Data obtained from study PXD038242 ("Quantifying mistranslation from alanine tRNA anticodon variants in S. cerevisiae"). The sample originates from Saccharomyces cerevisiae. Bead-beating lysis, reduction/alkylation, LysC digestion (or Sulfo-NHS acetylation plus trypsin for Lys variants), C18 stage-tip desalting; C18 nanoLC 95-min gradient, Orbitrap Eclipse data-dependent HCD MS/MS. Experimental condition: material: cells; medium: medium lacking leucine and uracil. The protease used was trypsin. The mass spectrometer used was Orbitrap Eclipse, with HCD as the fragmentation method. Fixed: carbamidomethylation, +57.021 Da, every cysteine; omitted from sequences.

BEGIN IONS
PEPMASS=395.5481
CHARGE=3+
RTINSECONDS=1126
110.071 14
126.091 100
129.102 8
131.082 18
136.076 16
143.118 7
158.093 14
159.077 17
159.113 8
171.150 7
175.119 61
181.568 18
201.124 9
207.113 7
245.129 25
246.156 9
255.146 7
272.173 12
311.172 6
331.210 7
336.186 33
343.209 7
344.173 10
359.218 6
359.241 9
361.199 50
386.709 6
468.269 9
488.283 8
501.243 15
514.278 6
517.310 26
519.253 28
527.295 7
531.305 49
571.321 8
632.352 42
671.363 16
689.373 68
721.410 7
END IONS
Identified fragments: y1 +R 175.119, y2 +P 272.173, y3 +A 343.209, y1-NH3 158.093, y2-NH3 255.146, a1 143.118, immonium K(ac)-NH3 126.091
Candidate: K[Acetyl]VEEVSQAPR [0.90]
Modified residues: acetylation on K1; Calculated mass: 1183.6197 Da; Intensity explained: 27%; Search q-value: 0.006; Organism: Saccharomyces cerevisiae; Neutral mass: 1183.622 Da; Residues the ladder does not order: K1-Q7